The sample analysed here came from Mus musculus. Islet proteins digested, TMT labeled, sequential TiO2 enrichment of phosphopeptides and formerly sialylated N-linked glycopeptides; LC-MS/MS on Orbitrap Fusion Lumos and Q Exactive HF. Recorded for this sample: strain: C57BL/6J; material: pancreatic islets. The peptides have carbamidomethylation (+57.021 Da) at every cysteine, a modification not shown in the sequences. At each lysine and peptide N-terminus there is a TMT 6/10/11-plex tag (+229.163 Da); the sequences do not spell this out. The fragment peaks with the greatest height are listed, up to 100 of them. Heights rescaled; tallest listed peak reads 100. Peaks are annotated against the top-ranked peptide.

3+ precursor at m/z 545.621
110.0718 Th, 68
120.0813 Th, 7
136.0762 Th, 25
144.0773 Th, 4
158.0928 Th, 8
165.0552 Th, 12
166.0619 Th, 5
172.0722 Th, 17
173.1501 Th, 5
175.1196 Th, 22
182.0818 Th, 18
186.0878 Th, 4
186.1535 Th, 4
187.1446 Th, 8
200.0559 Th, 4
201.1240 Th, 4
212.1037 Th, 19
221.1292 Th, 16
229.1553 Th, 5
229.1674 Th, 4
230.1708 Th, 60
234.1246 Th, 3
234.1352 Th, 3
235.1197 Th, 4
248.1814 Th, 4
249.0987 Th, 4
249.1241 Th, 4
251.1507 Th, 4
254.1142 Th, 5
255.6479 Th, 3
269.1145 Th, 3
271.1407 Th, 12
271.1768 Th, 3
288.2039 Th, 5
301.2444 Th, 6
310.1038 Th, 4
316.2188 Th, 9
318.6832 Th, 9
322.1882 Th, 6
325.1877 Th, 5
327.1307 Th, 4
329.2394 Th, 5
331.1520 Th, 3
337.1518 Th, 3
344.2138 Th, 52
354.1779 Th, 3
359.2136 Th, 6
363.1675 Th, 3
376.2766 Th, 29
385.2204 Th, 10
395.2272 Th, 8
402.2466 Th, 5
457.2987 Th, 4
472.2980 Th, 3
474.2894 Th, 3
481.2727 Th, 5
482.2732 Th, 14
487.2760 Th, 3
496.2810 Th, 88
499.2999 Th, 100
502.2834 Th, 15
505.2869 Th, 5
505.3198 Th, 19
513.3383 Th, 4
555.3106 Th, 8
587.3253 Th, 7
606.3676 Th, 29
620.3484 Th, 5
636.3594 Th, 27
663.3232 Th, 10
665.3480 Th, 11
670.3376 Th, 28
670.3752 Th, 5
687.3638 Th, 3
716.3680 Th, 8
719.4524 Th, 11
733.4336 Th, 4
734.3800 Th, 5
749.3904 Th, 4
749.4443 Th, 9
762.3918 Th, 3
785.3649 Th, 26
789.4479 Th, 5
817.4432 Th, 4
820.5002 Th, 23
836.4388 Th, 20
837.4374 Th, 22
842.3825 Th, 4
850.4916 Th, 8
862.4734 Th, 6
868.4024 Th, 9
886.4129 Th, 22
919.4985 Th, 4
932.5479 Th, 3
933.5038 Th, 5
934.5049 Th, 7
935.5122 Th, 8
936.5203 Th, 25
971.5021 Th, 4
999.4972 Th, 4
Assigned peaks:
| m/z | ion |
|---|---|
| 110.07 | imm H |
| 158.09 | y1-NH3 |
| 175.12 | y1 |
| 230.17 | whole tag |
| 271.18 | y2-NH3 |
| 288.20 | y2 |
| 316.22 | a1 |
| 318.68 | y5²⁺ |
| 325.19 | internal PNL |
| 327.13 | internal PNN[Deamidated] |
| 344.21 | b1 |
| 385.22 | y3-NH3 |
| 402.25 | y3 |
| 482.27 | y4-NH3 |
| 499.30 | y4 |
| 555.31 | b3 |
| 636.36 | y5 |
| 670.34 | b4 |
| 749.44 | y6 |
| 785.36 | b5 |
| 850.49 | y7 |
| 868.40 | b6-H2O |
| 886.41 | b6 |
| 971.50 | a7 |
| 999.50 | b7 |
Candidates:
1. NPNN[Deamidated]N[Deamidated]TIHPNLR, probability 95%
Bond coverage: 10 of 11
Protein: Aminopeptidase N (Anpep, P97449)
Measured neutral mass: 1633.841 Da